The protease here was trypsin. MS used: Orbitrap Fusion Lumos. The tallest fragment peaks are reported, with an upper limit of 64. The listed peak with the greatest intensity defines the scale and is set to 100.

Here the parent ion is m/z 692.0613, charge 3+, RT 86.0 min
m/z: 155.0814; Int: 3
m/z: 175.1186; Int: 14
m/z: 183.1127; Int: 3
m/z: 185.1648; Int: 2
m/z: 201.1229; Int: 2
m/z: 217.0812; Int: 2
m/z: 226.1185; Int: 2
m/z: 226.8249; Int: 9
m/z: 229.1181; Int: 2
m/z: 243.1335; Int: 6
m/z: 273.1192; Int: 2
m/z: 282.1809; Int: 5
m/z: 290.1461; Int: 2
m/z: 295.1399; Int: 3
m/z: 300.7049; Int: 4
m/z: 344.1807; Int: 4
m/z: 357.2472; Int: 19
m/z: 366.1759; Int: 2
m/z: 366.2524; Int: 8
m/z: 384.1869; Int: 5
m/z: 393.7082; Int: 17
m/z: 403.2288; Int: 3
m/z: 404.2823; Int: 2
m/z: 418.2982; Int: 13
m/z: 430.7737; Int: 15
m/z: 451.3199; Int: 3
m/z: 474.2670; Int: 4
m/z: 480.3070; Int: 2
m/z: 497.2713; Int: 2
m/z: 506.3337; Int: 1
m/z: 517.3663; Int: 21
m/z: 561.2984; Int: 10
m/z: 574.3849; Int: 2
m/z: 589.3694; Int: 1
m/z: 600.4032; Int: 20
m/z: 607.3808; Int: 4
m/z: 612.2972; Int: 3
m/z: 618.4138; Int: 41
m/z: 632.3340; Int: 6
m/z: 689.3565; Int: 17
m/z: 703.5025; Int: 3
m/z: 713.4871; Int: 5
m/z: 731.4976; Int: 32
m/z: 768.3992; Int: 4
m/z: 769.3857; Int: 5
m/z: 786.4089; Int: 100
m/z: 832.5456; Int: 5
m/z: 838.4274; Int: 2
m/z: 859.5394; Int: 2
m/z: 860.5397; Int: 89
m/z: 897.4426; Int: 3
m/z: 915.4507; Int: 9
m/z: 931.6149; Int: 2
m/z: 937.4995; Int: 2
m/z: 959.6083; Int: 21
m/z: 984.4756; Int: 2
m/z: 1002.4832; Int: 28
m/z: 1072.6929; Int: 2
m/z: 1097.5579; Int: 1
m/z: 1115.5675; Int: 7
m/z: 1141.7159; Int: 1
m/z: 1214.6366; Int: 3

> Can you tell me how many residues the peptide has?
Residues: 17.

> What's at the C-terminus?
Arginine, R.

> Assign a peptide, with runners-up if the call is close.
#1 (+304.21)-LVTLEVLSEPGASAIDR [near certain, 99%]

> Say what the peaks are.
786.4089: y8, 860.5397: b5, 618.4138: b3, 731.4976: b4, 1002.4832: y10, 517.3663: b2, 959.6083: b6, 600.4032: b3-H2O, 689.3565: y7, 393.7082: y8²⁺, 175.1186: y1, 418.2982: b1, 561.2984: y5, 915.4507: y9, 1115.5675: y11, 632.3340: y6, 243.1335: internal-LE, 769.3857: y8-NH3, 713.4871: b4-H2O, 832.5456: a5, 384.1869: internal-PGASA, 768.3992: y8-H2O, 474.2670: y4, 344.1807: internal-TLE, 155.0814: internal-PG, 403.2288: y3, 183.1127: internal-VT-H2O, 703.5025: a4, 897.4426: y9-H2O, 1214.6366: y12, 497.2713: internal-PGASAI, 290.1461: y2, 984.4756: y10-H2O, 1072.6929: b7, 201.1229: internal-VT, 226.1185: internal-PGA, 931.6149: a6, 217.0812: internal-SE, 229.1181: internal-EV, 273.1192: y2-NH3, 1141.7159: b8-H2O, 1097.5579: y11-H2O

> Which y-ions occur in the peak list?
y1, y2, y3, y4, y5, y6, y7, y8, y9, y10, y11 and y12.

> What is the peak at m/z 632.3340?
What appears at m/z 632.3340 is y6, namely the last 6 residues (ASAIDR), charge 1+.